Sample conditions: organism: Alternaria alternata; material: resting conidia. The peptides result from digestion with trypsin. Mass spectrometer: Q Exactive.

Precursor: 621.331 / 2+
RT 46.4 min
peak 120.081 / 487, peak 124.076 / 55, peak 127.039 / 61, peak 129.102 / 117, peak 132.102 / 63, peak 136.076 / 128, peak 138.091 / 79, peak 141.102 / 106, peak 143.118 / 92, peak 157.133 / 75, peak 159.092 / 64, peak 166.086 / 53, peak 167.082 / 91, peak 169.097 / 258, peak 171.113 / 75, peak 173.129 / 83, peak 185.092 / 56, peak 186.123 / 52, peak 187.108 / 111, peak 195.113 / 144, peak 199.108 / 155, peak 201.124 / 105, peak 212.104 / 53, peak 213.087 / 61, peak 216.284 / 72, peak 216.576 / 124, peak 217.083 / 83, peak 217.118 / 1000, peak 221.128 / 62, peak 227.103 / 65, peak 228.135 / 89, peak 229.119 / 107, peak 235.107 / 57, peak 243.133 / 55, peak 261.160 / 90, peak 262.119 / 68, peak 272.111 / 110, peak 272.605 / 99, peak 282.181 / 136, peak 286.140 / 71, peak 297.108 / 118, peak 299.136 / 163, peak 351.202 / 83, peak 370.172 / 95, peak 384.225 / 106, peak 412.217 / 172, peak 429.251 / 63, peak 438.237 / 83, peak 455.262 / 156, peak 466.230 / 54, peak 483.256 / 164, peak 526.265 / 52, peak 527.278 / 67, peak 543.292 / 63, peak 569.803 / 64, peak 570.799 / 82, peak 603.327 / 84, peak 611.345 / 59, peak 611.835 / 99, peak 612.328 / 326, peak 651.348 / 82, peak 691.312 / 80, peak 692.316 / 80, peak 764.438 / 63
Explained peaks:
120.081	imm(F)
141.102	a2
169.097	b2
199.108	y2-H2O
217.118	y2
228.135	a3
282.181	internal-LPA
299.136	internal-PSN
370.172	b4
412.217	internal-PSNL
429.251	internal-PAIF
455.262	a5
466.230	b5-NH3
483.256	b5
543.292	internal-PAIFN
612.328	p-H2O^2+
651.348	b7
764.438	b8
ID: APSNLPAIFNPT - 99%
Chemical formula: C57H88N14O17
Calculated mass: 1240.6452 Da
Matched intensity: 49%
From protein: Small ribosomal subunit protein uS2 (RPS0, A0A177E320)
Specificity: one end was not made by the enzyme
Stretches of unproven order: A1-P2, S3-N4, P6-A7, F9-N10, P11-T12